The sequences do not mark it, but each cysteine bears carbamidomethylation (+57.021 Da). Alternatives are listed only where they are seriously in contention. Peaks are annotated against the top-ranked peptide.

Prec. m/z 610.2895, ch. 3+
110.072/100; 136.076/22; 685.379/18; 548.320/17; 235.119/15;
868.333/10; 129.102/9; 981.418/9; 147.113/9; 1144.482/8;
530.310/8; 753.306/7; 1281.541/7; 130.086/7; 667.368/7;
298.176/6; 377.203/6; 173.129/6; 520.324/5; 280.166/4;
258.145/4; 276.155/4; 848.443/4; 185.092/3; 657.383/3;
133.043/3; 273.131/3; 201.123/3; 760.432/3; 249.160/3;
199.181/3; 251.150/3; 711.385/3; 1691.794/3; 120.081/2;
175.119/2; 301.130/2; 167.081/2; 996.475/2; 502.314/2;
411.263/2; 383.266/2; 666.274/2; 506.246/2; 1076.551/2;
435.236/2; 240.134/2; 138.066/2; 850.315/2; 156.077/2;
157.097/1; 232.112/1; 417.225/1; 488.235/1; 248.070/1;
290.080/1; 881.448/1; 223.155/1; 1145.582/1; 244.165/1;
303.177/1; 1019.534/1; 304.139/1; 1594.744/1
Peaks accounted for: 110.07 is immonium H | 129.10 is y1-H2O | 130.09 is y1-NH3 | 133.04 is immonium C(cam) | 136.08 is immonium Y | 147.11 is y1 | 157.10 is int(PS-CO) | 167.08 is int(PS-H2O) | 173.13 is int(SL-CO) | 185.09 is int(PS) | 201.12 is int(SL) | 223.16 is int(LH-CO) | 235.12 is b2 | 248.07 is int(SC) | 251.15 is int(LH) | 258.15 is y2-H2O | 276.16 is y2 | 280.17 is int(PSL-H2O) | 290.08 is int(CE) | 298.18 is int(PSL) | 301.13 is int(HY) | 304.14 is b3-H2O | 377.20 is y3 | 411.26 is int(PSLL) | 417.23 is b4-H2O | 435.24 is b4 | 488.24 is y4-H2O | 506.25 is y4 | 520.32 is a5 | 530.31 is b5-H2O | 548.32 is b5 | 657.38 is a6 | 666.27 is y5 | 667.37 is b6-H2O | 685.38 is b6 | 711.39 is int(PSLLHY) | 753.31 is y6 | 848.44 is b7 | 868.33 is y7 | 981.42 is y8 | 1076.55 is b9 | 1144.48 is y9 | 1145.58 is b10-H2O | 1281.54 is y10 | 1594.74 is y13 | 1691.79 is y14
Interpretation: HPSLLHYLDSCETEK
How sure: high
PTMs: only the fixed ones | Monoisotopic mass: 1827.8461 Da | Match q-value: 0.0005

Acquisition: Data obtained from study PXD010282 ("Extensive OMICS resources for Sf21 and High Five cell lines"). Species listed for the study: Spodoptera frugiperda and Trichoplusia ni. Sample details: strain: Sf21; material: cells; extract: tryptic peptides, high pH reversed-phase prefractionated; method: MaxQuant Andromeda peak list, HCD FTMS. Proteins were cut into peptides with trypsin. The software merged each recognised isotope cluster into one peak at charge 1.